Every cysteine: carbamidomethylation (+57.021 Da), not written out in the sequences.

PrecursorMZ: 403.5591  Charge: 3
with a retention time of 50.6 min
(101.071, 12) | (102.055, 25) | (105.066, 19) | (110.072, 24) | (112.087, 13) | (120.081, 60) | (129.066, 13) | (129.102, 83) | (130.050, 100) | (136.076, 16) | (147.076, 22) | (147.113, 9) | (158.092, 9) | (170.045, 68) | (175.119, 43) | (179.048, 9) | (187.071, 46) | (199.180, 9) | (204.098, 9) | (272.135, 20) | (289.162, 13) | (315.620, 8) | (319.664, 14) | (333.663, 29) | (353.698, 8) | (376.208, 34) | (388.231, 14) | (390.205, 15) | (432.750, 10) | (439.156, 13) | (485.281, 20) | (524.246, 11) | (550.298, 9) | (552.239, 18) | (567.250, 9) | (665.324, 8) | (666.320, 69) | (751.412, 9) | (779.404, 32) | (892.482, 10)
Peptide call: VKEGDHIIIGQ [50%]; or VKEGDHLIIGQ [50%]
Leucine and isoleucine cannot be told apart here.
Matched peaks, assuming the first:
  101.071 immonium Q
  102.055 immonium E
  110.072 immonium H
  129.066 y1-H2O
  130.050 y1-NH3
  147.076 y1
  187.071 y2-NH3
  204.098 y2
  333.663 b6 2+
  390.205 b7 2+
  439.156 internal EGDH
  666.320 b6
  751.412 a7
  779.404 b7
  892.482 b8

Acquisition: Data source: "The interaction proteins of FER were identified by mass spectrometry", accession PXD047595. Biological source: Arabidopsis thaliana. Proteins were proteolysed with trypsin. The fragmentation method was HCD, and the measurements were made on Q Exactive Plus.